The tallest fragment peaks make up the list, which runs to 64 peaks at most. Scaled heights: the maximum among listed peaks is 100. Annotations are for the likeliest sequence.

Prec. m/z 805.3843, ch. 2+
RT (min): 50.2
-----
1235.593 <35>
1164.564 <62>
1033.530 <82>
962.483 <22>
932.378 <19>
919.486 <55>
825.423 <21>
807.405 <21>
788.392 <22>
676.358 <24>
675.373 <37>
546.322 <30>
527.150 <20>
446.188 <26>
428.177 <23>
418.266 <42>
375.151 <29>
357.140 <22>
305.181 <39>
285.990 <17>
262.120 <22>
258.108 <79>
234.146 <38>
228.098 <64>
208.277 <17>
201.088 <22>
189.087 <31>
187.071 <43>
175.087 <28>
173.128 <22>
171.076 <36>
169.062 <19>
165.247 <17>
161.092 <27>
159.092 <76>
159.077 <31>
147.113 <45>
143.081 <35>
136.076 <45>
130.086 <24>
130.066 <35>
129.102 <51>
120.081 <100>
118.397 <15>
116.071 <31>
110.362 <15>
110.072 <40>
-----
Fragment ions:
1033.530: y9+
258.108: int. EQ
228.098: b3-H2O+
1164.564: y10+
919.486: y8+
129.102: y1-H2O+
147.113: y1+
187.071: int. GE
418.266: y4+
305.181: y3+
234.146: y2+
675.373: y6+
171.076: b2-H2O+
1235.593: y11+
159.077: int. TG
189.087: b2+
546.322: y5+
375.151: b4+
161.092: a2+
446.188: b5+
130.086: y1-NH3+
428.177: b5-H2O+
788.392: y7-H2O+
201.088: int. EA
357.140: b4-H2O+
169.062: int. GE-H2O
Putative peptide: STGEAMNLMEQLASK
ID confidence: 99%
Mods: none; Formula: C65H112N18O25S2; Mass error: +3.3 ppm; Matched intensity: 61%; Backbone bonds with an ion: 11 of 14; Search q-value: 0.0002; Order not fixed by the main ion series: S1-T2, G3-E4, L8-M9

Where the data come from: Protease: trypsin. MS instrument: Q Exactive | fragmentation: HCD.